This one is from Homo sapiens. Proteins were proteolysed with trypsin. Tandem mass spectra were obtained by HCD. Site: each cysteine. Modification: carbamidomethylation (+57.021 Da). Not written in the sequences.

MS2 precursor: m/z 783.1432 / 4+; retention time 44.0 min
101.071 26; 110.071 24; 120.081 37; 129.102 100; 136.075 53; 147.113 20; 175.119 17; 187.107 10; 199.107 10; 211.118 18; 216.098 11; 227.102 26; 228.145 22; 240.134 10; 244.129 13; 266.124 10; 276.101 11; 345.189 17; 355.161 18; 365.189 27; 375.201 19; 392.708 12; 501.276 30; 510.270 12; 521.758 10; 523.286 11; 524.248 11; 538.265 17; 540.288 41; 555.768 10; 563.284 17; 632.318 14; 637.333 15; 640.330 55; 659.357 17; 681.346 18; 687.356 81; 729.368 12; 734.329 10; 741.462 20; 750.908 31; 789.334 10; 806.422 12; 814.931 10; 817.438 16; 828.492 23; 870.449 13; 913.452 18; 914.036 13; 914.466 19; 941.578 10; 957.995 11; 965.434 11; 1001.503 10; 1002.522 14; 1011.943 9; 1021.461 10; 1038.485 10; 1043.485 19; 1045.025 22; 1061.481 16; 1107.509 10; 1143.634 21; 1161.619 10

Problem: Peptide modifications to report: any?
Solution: No modifications to list.

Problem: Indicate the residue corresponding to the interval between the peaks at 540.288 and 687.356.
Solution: Observed difference: 147.068. Matching residue: phenylalanine (F). Residue mass: 147.068.

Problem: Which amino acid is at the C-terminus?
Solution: K, lysine.

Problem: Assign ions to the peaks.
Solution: 129.102 (y1-H2O); 687.356 (b6); 540.288 (b5); 120.081 (immonium F); 750.908 (y15++); 101.071 (immonium Q); 828.492 (y8); 1045.025 (y21++); 228.145 (b2); 1143.634 (y11); 741.462 (y7); 147.113 (y1); 355.161 (int. PEQ); 211.118 (b2-NH3); 913.452 (b8); 659.357 (a6); 870.449 (y17-NH3++); 244.129 (int. GSV); 806.422 (y16-NH3++); 392.708 (b7++); 957.995 (y19++); 555.768 (b10-H2O++); 1001.503 (y20++); 941.578 (y9); 814.931 (y16++)

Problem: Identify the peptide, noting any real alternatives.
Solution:
* ARPSQFPEQSSSAQQNGSVSDISPVQAAKK (confidence 99%)

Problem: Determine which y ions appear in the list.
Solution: y1, y7, y8, y9, y11, y15, y16, y19, y20 and y21.

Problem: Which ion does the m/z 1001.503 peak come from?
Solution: The signal at m/z 1001.503 corresponds to y20++, namely the last 20 residues (SSAQQNGSVSDISPVQAAKK), charge 2+.

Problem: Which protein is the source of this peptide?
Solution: Kinesin-like protein KIF2A (KIF2A, O00139), residues 118 to 147.